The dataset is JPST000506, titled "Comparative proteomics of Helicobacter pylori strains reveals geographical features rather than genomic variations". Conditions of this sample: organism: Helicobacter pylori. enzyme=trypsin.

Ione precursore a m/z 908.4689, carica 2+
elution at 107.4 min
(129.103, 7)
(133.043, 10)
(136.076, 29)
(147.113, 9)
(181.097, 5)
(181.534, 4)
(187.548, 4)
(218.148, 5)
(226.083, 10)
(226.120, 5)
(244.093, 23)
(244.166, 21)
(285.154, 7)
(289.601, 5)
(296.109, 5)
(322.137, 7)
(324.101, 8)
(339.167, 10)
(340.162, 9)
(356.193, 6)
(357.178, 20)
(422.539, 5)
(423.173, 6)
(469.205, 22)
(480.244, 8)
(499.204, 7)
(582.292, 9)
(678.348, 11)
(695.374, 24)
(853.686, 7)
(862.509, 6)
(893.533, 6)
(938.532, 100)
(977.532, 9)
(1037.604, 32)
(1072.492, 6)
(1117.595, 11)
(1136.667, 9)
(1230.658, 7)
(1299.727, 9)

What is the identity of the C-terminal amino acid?
That is lysine (K).

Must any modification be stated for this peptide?
Yes, this peptide carries carbamidomethylation on C4.

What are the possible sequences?
ENLC(+57.02)YVVPQNELLPK
Match probability: 0.99

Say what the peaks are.
* 129.103 = y1-H2O
* 133.043 = Imm-C(cam)
* 136.076 = Imm-Y
* 147.113 = y1
* 226.083 = b2-H2O
* 226.120 = int PQ
* 244.093 = b2
* 244.166 = y2
* 296.109 = int C(+57.02)Y-CO
* 324.101 = int C(+57.02)Y
* 339.167 = b3-H2O
* 340.162 = int PQN
* 357.178 = b3
* 423.173 = int C(+57.02)YV
* 469.205 = int PQNE
* 582.292 = int PQNEL
* 695.374 = int PQNELL
* 938.532 = y8
* 1037.604 = y9
* 1136.667 = y10
* 1299.727 = y11

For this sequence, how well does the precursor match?
A theoretical m/z of 908.4691 puts the error at -0.2 ppm.

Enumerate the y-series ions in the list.
y1, y2, y8, y9, y10 and y11.

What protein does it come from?
UDP-N-acetylglucosamine--N-acetylmuramyl-(pentapeptide) pyrophosphoryl-undecaprenol N-acetylglucosamine transferase (murG, O25770, Helicobacter pylori), residues 293 to 307.

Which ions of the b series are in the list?
b2 and b3.